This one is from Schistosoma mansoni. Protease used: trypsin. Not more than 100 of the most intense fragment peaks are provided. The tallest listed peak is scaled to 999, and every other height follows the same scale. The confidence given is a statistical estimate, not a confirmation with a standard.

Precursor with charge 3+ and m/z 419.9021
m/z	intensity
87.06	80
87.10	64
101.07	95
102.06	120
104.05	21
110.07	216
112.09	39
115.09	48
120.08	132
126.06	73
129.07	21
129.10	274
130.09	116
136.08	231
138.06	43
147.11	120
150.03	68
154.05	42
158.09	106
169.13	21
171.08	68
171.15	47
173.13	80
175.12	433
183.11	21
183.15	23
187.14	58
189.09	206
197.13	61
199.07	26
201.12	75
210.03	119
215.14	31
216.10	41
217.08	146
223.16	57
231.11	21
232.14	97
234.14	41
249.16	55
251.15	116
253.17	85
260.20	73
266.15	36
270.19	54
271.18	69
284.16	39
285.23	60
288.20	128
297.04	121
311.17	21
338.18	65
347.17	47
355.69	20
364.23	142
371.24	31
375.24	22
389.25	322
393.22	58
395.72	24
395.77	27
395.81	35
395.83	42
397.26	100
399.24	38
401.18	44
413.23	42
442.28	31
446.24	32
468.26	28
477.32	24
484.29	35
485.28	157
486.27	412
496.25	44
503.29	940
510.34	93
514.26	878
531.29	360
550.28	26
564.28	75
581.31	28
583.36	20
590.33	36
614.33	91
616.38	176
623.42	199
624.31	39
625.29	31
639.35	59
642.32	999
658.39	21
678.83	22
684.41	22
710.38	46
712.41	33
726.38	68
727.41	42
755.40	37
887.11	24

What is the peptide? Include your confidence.
LREDQLNTLR
Conf.: 99%

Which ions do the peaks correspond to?
87.06 Imm-N | 101.07 Imm-Q | 102.06 Imm-E | 112.09 Imm-R-NH3 | 158.09 y_1-NH3 | 175.12 y_1 | 187.14 internal-TL-CO | 197.13 internal-TL-H2O | 215.14 internal-TL | 216.10 internal-NT | 253.17 b_2-NH3 | 270.19 b_2 | 271.18 y_2-NH3 | 288.20 y_2 | 371.24 a_3 | 389.25 y_3 | 399.24 b_3 | 401.18 internal-RED | 485.28 y_4-H2O | 486.27 y_4-NH3 | 496.25 b_4-H2O | 503.29 y_4 | 514.26 b_4 | 614.33 a_5 | 616.38 y_5 | 624.31 b_5-H2O | 625.29 b_5-NH3 | 642.32 b_5 | 727.41 y_6-NH3 | 755.40 b_6

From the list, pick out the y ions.
y1, y2, y3, y4 and y5.

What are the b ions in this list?
b2, b3, b4, b5 and b6.